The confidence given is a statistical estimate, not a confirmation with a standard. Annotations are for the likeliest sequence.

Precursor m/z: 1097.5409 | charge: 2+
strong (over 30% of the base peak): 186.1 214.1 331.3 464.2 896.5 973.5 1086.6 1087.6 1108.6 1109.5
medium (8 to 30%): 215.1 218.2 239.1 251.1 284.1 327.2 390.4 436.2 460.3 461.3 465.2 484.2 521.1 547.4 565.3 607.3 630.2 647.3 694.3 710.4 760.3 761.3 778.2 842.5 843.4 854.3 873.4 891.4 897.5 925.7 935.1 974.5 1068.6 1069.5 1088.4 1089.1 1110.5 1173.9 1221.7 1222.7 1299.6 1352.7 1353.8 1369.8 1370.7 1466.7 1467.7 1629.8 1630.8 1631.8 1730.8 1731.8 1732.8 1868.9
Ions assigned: 186.1: a2; 214.1: b2; 218.2: y2; 327.2: b3; 331.3: y3; 436.2: a4; 460.3: y4; 464.2: b4; 465.2: b4 M+1; 547.4: b5-H2O; 565.3: b5; 607.3: y5; 694.3: y6; 710.4: b6-H2O; 842.5: b7; 896.5: y8; 897.5: y8 M+1; 973.5: b8; 974.5: b8 M+1; 1068.6: b9-H2O; 1086.6: b9; 1087.6: b9 M+1; 1108.6: y10; 1109.5: y10 M+1; 1221.7: y11; 1352.7: y12; 1369.8: b12; 1370.7: b12 M+1; 1466.7: y13; 1467.7: y13 M+1; 1629.8: y14; 1630.8: y14 M+1; 1730.8: y15
Peptide call: NVIHTYNMLPDAMSFELAK [0.99]
Formula: C98H152N24O29S2 | Theoretical neutral mass: 2193.0598 Da | Protein match: Nebulin (NEB, P20929) | Position in protein: 1895-1913 | Observed mass: 2193.067 Da

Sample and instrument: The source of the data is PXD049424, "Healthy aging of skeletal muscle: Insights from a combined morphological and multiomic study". The sample under study is from Homo sapiens. The sample: material: skeletal muscle biopsy; clinical group: healthy (no neuromuscular disorder); extract: whole tissue protein lysate, tryptic digest. The proteins underwent trypsin digestion. MS instrument: Orbitrap Fusion Lumos | fragmentation: HCD. Expect fragment mass errors of up to 0.5 m/z.